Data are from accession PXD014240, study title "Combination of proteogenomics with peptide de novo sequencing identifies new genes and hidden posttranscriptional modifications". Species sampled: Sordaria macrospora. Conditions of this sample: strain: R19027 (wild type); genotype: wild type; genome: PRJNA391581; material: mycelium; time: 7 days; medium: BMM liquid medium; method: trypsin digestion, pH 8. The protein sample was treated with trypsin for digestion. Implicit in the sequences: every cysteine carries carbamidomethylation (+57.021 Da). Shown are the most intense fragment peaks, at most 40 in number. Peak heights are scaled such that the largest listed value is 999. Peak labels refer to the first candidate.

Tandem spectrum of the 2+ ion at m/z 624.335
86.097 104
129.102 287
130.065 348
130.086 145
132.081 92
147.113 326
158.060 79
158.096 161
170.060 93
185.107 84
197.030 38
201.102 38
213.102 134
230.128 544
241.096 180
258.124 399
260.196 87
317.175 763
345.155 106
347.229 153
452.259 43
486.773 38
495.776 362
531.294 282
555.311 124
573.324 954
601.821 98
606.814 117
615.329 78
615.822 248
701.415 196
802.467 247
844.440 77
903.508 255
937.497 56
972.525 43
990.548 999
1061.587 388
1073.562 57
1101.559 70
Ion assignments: 147.113 -> y1 +K; 260.196 -> y2 +L; 347.229 -> y3 +S; 573.324 -> y5 +PE; 701.415 -> y6 +K; 802.467 -> y7 +T; 903.508 -> y8 +T; 452.259 -> y8++; 990.548 -> y9 +S; 495.776 -> y9++; 1061.587 -> y10 +A; 531.294 -> y10++; 258.124 -> b2 +WA; 345.155 -> b3 +S; 1101.559 -> b10; 129.102 -> y1-H2O; 130.086 -> y1-NH3; 555.311 -> y5-H2O; 972.525 -> y9-H2O; 486.773 -> y9-H2O++; 230.128 -> a2; 1073.562 -> a10; 615.329 -> parent-H2O++; 615.822 -> parent-NH3++; 86.097 -> imm. L/I
Match: WASTTKPESLK (0.99)
Modified residues: none | Elemental formula: C56H90N14O18 | Theoretical neutral mass: 1246.6558 Da | Explained intensity: 73% | Backbone bonds with an ion: 9 of 10 | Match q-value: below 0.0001 | Source protein: Glutathione peroxidase (SMACR_06594, A0A8S8ZXK0) | Observed mass: 1246.655 Da | Residues the ladder does not order: P7-E8